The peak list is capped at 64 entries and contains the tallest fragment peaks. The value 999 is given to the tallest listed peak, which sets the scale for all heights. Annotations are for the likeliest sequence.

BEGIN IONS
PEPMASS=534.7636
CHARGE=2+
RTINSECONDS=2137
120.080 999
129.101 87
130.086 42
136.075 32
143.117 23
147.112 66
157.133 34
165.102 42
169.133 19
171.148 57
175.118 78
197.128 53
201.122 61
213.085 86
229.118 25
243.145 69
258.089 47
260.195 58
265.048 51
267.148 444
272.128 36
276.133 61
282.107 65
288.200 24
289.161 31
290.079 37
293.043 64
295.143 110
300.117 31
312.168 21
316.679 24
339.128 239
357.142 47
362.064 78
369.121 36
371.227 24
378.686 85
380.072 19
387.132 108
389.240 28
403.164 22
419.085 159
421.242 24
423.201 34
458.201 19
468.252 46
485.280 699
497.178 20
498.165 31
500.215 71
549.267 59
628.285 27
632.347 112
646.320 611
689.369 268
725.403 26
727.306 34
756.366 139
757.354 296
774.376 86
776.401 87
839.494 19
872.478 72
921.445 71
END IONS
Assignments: 147.112 [y1 +K], 260.195 [y2 +L], 389.240 [y3 +E], 549.267 [y4 +C[+57.0215]], 646.320 [y5 +P], 774.376 [y6 +Q], 921.445 [y7 +F], 295.143 [b2 +FF], 423.201 [b3 +Q], 129.101 [y1-H2O], 130.086 [y1-NH3], 371.227 [y3-H2O], 756.366 [y6-H2O], 757.354 [y6-NH3], 378.686 [y6-H2O(2+)], 267.148 [a2], 258.089 [internal PC[+57.0215]], 276.133 [internal FQ], 290.079 [internal C[+57.0215]E], 369.121 [internal PC[+57.0215]E-H2O], 387.132 [internal PC[+57.0215]E], 403.164 [internal C[+57.0215]EL], 500.215 [internal PC[+57.0215]EL], 120.080 [imm F]
Best match: FFQPC[+57.0215]ELK
Confidence in the match: 0.99
Runners-up: -
Elemental formula: C50H73N11O13S
Monoisotopic mass: 1067.5110 Da
Precursor error: +1.5 ppm
Protein match: HECT domain-containing protein (herc-1, Q9BL11)
Position in protein: 895-902
Order not fixed by the main ion series: none

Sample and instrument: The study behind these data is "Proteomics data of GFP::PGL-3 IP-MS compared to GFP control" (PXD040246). The analysed material came from Caenorhabditis elegans. Recorded for this sample: material: embryos; treatment: heat stress (26 °C); extract: GFP-Trap immunoprecipitation. Proteins were digested with trypsin. Which instrument and fragmentation? Orbitrap Exploris 480 and HCD.